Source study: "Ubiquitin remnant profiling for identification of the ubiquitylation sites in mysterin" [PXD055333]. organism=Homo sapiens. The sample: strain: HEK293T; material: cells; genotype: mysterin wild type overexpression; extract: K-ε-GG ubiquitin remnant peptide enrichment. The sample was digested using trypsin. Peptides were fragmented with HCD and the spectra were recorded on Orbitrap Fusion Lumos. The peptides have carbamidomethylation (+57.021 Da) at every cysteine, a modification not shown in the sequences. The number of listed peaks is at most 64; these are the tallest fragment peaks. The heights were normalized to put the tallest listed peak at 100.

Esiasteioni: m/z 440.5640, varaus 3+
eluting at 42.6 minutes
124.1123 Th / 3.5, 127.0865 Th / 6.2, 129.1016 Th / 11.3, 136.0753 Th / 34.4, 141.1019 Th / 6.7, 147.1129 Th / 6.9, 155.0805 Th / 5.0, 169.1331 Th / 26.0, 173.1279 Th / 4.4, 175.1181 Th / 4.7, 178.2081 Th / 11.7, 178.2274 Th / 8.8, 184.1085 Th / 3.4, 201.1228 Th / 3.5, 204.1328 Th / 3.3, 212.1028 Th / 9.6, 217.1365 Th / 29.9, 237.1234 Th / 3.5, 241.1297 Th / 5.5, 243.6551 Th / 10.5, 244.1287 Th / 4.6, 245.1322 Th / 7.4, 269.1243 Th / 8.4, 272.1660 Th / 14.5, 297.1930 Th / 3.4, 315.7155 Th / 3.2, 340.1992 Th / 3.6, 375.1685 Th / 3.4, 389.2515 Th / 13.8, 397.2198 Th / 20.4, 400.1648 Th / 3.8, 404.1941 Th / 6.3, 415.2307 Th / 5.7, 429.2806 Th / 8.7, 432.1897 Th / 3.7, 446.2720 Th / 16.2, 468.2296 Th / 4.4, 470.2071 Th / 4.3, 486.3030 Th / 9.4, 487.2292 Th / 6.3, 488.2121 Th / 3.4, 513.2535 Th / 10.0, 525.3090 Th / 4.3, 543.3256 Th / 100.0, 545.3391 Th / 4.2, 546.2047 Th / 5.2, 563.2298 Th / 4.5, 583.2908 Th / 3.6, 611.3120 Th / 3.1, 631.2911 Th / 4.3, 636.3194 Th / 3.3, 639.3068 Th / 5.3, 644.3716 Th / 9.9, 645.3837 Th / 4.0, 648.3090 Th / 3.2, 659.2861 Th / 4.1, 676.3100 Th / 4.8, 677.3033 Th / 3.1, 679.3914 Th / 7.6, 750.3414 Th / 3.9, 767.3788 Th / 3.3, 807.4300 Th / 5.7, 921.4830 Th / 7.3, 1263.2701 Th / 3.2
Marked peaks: 147.1129 = y1 +K, 389.2515 = y2 +K[GG], 446.2720 = y3 +G, 543.3256 = y4 +P, 272.1660 = y4(2+), 644.3716 = y5 +T, 807.4300 = y6 +Y, 921.4830 = y7 +N, 245.1322 = b2 +IM, 513.2535 = b5 +GPN, 676.3100 = b6 +Y, 129.1016 = y1-H2O, 659.2861 = b6-NH3, 217.1365 = a2, 127.0865 = int(GP-CO), 155.0805 = int(GP), 184.1085 = int(PN-CO), 212.1028 = int(PN), 269.1243 = int(GPN), 375.1685 = int(PNY), 397.2198 = int(PGK[GG]), 400.1648 = int(MGPN), 432.1897 = int(GPNY), 136.0753 = immonium Y
Sequences that fit:
* IMGPNYTPGK[GG]K, confident
Elemental formula: C58H94N16O17S
Calculated mass: 1318.6704 Da
Precursor error: -0.1 ppm
Bond coverage: 8 of 10
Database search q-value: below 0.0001
Neutral mass: 1318.670 Da